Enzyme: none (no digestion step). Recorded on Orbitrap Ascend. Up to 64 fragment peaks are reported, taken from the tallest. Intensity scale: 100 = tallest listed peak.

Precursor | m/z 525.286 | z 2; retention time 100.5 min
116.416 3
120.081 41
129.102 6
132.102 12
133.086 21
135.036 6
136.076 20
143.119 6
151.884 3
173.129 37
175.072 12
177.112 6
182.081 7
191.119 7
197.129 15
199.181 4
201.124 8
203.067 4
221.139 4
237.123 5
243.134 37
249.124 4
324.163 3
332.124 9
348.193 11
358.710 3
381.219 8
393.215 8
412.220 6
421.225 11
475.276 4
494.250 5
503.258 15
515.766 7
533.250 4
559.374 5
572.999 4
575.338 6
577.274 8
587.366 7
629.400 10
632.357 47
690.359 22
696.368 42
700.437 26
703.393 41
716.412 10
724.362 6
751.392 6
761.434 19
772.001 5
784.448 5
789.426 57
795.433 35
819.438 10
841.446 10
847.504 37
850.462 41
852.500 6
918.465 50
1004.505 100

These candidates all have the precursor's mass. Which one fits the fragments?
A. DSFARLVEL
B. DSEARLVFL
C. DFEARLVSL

A. For the b and y ions, the match counts are 9 for A, 4 for B and 2 for C.

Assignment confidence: 99%
Fragment annotation: {"imm(F)": 120.08, "y1": 132.10, "a2": 175.07, "b2": 203.07, "y2-H2O": 243.13, "b3-H2O": 332.12, "b5": 577.27, "y5": 629.40, "b6": 690.36, "y6": 700.44, "a7": 761.43, "b7": 789.43, "y7": 847.50, "b8": 918.47}